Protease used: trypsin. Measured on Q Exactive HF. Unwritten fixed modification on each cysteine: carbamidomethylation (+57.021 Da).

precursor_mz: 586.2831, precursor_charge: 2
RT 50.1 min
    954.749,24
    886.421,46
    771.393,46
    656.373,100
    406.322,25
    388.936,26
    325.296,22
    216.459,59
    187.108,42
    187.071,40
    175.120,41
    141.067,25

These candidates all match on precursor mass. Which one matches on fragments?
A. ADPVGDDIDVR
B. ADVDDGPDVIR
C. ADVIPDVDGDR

(B)
Count of matched b and y ions: 2 for A, 5 for B and 3 for C.

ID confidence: near certain, 99%
Peak labels: 656.373 [y6+]; 771.393 [y7+]; 886.421 [y8+]; 175.120 [y1+]; 187.071 [b2+]